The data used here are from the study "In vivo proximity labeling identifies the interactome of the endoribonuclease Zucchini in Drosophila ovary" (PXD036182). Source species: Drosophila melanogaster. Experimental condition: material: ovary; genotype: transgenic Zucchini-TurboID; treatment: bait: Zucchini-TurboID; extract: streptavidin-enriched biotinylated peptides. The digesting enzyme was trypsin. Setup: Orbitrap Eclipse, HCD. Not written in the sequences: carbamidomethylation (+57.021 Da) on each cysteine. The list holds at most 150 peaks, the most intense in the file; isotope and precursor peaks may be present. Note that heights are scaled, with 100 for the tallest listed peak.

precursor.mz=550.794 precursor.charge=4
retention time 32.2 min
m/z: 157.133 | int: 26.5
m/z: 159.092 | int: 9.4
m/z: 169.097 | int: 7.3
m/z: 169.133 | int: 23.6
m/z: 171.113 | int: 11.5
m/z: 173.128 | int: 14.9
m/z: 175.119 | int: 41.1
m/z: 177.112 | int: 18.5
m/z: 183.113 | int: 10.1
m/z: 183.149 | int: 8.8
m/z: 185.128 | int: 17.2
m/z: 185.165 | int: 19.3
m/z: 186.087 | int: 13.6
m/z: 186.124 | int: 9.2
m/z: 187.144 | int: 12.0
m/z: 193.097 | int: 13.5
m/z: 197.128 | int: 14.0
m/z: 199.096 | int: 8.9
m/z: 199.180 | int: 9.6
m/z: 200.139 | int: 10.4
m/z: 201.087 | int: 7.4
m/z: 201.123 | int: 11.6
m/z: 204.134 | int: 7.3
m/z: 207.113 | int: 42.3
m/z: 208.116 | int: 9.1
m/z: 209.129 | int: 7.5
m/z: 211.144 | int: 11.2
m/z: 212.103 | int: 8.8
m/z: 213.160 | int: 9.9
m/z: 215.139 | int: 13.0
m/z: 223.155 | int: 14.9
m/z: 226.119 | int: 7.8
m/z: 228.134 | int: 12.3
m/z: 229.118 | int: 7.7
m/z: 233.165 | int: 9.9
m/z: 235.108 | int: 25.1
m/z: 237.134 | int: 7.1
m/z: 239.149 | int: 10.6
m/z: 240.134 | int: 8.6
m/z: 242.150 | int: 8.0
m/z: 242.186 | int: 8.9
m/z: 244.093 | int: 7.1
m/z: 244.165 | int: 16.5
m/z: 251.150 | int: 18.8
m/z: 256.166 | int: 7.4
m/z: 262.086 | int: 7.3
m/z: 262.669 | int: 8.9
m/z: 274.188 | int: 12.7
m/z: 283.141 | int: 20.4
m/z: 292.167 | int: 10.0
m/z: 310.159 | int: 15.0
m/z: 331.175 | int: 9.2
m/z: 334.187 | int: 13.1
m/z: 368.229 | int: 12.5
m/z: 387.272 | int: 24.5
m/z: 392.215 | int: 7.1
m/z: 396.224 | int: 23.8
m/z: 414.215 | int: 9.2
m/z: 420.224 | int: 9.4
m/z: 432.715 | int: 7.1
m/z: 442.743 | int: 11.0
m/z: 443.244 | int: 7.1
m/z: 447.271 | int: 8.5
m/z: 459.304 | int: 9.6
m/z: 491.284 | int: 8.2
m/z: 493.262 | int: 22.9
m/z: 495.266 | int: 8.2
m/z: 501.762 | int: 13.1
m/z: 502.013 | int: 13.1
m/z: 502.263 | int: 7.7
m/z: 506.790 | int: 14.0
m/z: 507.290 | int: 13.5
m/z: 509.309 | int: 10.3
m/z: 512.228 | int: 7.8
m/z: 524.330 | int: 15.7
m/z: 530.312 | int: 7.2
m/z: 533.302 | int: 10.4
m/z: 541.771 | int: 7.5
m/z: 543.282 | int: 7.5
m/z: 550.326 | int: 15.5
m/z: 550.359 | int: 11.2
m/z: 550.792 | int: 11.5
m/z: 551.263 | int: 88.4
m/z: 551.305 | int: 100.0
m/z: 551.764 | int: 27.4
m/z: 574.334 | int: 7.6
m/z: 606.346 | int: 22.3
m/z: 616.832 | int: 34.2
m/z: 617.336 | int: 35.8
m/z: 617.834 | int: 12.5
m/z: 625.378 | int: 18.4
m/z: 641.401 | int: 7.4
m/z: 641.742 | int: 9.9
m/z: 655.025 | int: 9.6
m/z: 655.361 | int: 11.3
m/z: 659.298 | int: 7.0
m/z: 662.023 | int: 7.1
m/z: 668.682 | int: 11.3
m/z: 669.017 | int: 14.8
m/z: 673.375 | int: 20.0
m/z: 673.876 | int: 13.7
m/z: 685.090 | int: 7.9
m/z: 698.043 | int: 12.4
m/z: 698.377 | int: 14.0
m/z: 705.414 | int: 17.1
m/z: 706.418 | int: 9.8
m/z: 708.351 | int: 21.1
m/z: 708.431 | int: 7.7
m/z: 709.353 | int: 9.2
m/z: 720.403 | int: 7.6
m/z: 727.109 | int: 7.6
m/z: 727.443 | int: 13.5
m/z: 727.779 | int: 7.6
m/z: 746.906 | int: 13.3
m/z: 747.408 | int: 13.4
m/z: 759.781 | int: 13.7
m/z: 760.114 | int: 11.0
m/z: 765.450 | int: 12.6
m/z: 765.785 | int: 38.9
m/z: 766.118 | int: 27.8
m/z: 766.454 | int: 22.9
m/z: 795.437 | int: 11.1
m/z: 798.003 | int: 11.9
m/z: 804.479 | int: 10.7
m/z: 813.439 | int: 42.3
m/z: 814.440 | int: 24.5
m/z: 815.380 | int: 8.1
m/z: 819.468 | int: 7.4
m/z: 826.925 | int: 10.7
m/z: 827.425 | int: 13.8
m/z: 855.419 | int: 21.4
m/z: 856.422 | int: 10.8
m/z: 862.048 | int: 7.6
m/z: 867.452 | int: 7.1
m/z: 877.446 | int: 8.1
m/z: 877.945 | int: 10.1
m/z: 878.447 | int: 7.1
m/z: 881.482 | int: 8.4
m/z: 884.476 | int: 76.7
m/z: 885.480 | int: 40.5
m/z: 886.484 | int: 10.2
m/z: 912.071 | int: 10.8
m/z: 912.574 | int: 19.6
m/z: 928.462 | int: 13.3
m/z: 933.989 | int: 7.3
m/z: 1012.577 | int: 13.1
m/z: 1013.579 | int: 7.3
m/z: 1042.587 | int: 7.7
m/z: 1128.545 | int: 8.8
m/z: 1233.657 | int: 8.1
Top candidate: PVHLTCFIGYKAGMTHIVR
Confidence: high
Formula: C100H158N28O24S2
Calculated monoisotopic mass: 2199.1445 Da
Intensity explained: 37%
Bonds covered: 15 of 18
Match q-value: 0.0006
Precursor neutral mass: 2199.147 Da
Residues the ladder does not order: P1-V2, G9-Y10, G13-M14
Peaks accounted for:
175.119	y1 +R
274.188	y2 +V
387.272	y3 +I
524.330	y4 +H
262.669	y4^2
625.378	y5 +T
209.129	y5^3
813.439	y7 +GM
884.476	y8 +A
442.743	y8^2
1012.577	y9 +K
506.790	y9^2
616.832	y11^2 +GY
673.375	y12^2 +I
746.906	y13^2 +F
826.925	y14^2 +C
877.446	y15^2 +T
933.989	y16^2 +L
668.682	y17^3 +H
501.762	y17^4
197.128	b2 +PV
334.187	b3 +H
447.271	b4 +L
708.351	b6 +TC
855.419	b7 +F
795.437	y7-H2O
867.452	y8-NH3
530.312	b5-H2O
169.133	a2
827.425	a7
550.792	p^4
420.224	GYKA internal
512.228	HLTC internal
443.244	y8^2 iso1
502.013	y17^4 iso1
502.263	y17^4 iso2
507.290	y9^2 iso1
617.336	y11^2 iso1
617.834	y11^2 iso2
669.017	y17^3 iso1
673.876	y12^2 iso1
709.353	b6 iso1
747.408	y13^2 iso1
814.440	y7 iso1
856.422	b7 iso1
877.945	y15^2 iso1
878.447	y15^2 iso2
885.480	y8 iso1
886.484	y8 iso2
1013.579	y9 iso1